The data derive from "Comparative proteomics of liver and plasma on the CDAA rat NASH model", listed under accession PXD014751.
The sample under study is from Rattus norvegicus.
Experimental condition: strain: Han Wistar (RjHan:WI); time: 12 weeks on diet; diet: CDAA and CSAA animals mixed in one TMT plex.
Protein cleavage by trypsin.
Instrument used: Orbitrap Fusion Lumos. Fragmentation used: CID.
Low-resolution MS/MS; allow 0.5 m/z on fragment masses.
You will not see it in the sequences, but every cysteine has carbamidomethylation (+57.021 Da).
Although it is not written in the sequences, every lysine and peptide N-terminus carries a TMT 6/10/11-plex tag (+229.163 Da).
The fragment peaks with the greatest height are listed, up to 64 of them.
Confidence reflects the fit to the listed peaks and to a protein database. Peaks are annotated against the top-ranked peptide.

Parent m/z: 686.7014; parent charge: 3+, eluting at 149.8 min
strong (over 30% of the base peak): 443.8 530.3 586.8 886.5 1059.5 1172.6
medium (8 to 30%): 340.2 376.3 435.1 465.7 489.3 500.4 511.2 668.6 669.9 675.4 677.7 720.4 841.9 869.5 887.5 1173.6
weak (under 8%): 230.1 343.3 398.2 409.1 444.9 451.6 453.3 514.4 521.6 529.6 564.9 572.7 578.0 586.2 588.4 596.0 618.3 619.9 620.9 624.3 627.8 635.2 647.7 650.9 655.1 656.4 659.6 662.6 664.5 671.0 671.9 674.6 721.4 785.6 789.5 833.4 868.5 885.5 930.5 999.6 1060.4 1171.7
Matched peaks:
y1: 376.3
y2: 489.3
y3: 618.3
y4: 675.4
y5: 789.5
y6: 886.5
y6^2+: 443.8
y7: 999.6
y7^2+: 500.4
y8^2+: 564.9
y10^2+: 669.9
b4: 720.4
b6: 930.5
b6^2+: 465.7
b7: 1059.5
b7^2+: 530.3
b8: 1172.6
b8^2+: 586.8
b12^2+: 785.6
b13^2+: 841.9
y6-H2O: 868.5
y6-NH3: 869.5
b4 M+1: 721.4
y6 M+1: 887.5
b7 M+1: 1060.4
b8 M+1: 1173.6
Proposed peptide: SCDQPLEIPNGEIK
Chance of being right: 99%
Modified residues: only the fixed ones; Formula: C83[13C]8H150N20[15N]2O29S; Calculated monoisotopic mass: 2057.0869 Da; Backbone bonds with an ion: 9 of 13; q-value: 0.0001; Source protein: Complement factor H (Cfh, Q91YB6); Measured neutral mass: 2057.082 Da; Order not fixed by the main ion series: S1-Q4, P5-L6